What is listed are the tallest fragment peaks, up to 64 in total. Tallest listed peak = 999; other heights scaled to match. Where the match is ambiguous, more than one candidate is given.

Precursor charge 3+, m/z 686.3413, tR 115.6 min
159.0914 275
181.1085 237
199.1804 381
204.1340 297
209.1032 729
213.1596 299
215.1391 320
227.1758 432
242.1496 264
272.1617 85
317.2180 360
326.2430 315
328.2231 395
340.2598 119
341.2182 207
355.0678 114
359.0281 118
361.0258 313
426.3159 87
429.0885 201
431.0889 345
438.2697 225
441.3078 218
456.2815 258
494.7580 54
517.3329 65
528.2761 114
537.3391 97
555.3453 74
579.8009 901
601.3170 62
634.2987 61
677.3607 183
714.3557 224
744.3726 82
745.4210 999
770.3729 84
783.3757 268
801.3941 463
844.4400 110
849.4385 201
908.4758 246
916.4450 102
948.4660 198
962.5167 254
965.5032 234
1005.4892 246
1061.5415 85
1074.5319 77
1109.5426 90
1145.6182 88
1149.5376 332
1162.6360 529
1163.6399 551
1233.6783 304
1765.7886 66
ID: EREIWSFGSGYGGNSILGK
Reliability: 0.50
Alternative assignments: EREIWSFGSGYGGNSLLGK, probability 0.50
Fragment matches for the first candidate:
159.0914 275 immonium W
181.1085 237 unknown
199.1804 381 unknown
204.1340 297 y2
209.1032 729 unknown
213.1596 299 unknown
215.1391 320 unknown
227.1758 432 unknown
242.1496 264 unknown
272.1617 85 unknown
317.2180 360 y3
326.2430 315 unknown
328.2231 395 unknown
340.2598 119 unknown
341.2182 207 unknown
355.0678 114 unknown
359.0281 118 unknown
361.0258 313 unknown
426.3159 87 unknown
429.0885 201 unknown
431.0889 345 unknown
438.2697 225 unknown
441.3078 218 unknown
456.2815 258 unknown
494.7580 54 unknown
517.3329 65 y5
528.2761 114 b4
537.3391 97 unknown
555.3453 74 unknown
579.8009 901 unknown
601.3170 62 unknown
634.2987 61 unknown
677.3607 183 unknown
714.3557 224 b5
744.3726 82 unknown
745.4210 999 y8
770.3729 84 unknown
783.3757 268 b6-H2O
801.3941 463 b6
844.4400 110 unknown
849.4385 201 unknown
908.4758 246 y9
916.4450 102 unknown
948.4660 198 b7
962.5167 254 unknown
965.5032 234 y10
1005.4892 246 b8
1061.5415 85 unknown
1074.5319 77 unknown
1109.5426 90 y12
1145.6182 88 unknown
1149.5376 332 b10
1162.6360 529 unknown
1163.6399 551 unknown
1233.6783 304 unknown
1765.7886 66 unknown

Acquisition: organism=Caenorhabditis elegans. About 4000 worms per sample lysed with a TissueLyser II, in-solution tryptic digestion, micro-SPE clean-up, LC-MS/MS on a Q Exactive. Sample conditions: material: whole worms; extract: tryptic digest of worm lysate. Proteins were digested with trypsin. The mass spectrometer was Q Exactive.